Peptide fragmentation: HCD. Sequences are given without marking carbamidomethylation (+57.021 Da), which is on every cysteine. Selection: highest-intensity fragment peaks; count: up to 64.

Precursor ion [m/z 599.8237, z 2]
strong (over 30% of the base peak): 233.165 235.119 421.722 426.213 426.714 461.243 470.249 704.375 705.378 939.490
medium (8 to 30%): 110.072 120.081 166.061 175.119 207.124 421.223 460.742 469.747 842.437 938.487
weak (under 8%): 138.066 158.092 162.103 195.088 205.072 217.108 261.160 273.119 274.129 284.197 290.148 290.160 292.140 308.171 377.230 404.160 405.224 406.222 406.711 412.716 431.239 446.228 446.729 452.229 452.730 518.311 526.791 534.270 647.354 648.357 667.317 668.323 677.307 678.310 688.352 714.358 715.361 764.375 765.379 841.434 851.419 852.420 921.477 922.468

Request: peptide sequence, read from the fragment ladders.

Precursor m/z = 599.8237, charge = 2+, neutral mass = 1197.633 Da.

Here is the y series, read from the C-terminus and starting from water plus a proton (19.018):
y1 175.119: +156.101 = R
y2 290.148: +115.029 = D
y4 534.270: +244.122 = tentatively F + P, or L/I + M, order unknown
y5 647.354: +113.084 = L/I
y6 704.375: +57.021 = G
y7 841.434: +137.059 = H
y8 938.487: +97.053 = P
From the last y ion to the whole peptide (MH+): 260.15 = tentatively F + L/I, order unknown

Sequence with mass gaps: (260.15 Da)PHGL(244.122 Da)DR. L stands for leucine or isoleucine, which have the same mass.

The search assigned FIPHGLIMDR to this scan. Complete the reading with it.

- FI: calculated 260.152, observed 260.15
- IM: calculated 244.125, observed 244.122
The whole peptide comes to 1197.633 Da, against 1197.633 measured.

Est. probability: 0.99
Labelled peaks: 175.12 = y1, 290.15 = y2, 534.27 = y4, 647.35 = y5, 704.38 = y6, 841.43 = y7, 421.22 = y7++, 938.49 = y8, 469.75 = y8++, 261.16 = b2, 158.09 = y1-NH3, 273.12 = y2-NH3, 404.16 = y3-NH3, 460.74 = y8-H2O++, 233.17 = a2, 284.20 = GLI internal, 292.14 = PHG internal, 308.17 = HGL internal, 405.22 = IPHG internal, 518.31 = PHGLI internal, 110.07 = Imm-H, 120.08 = Imm-F